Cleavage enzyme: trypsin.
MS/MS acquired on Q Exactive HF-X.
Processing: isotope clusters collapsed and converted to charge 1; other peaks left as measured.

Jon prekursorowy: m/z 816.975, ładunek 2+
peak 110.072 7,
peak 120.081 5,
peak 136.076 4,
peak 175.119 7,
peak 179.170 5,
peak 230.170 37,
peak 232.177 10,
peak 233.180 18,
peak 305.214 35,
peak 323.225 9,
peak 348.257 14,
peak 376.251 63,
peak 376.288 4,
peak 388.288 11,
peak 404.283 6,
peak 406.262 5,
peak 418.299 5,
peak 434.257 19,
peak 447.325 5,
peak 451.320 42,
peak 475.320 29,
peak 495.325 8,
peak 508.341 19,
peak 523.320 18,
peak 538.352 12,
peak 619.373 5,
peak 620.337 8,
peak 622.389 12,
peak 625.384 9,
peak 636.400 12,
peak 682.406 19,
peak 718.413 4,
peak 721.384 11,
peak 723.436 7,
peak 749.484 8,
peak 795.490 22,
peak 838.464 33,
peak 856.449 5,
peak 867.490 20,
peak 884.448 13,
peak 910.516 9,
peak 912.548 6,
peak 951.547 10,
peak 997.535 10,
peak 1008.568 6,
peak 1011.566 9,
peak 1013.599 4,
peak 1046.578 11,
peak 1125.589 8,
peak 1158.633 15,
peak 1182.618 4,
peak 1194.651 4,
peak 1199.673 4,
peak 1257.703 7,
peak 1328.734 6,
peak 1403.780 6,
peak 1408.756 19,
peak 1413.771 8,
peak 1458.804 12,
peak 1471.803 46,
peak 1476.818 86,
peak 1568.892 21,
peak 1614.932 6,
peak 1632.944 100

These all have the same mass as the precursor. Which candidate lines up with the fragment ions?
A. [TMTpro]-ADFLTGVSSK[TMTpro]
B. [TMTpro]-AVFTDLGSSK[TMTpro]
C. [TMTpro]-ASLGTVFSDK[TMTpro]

Option B.

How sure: almost certain
Ion assignments: parent = 1632.944, b1 = 376.251, y1 = 451.320, cleaved tag = 305.214, b5 = 838.464, b2 = 475.320, y5 = 795.490, y4 = 682.406, y8 = 1158.633, a1 = 348.257, b3 = 622.389, y2 = 538.352, b6 = 951.547, y6 = 910.516, y7 = 1011.566, y3 = 625.384, y9 = 1257.703, b4 = 723.436, b7 = 1008.568, imm(F) = 120.081, a2 = 447.325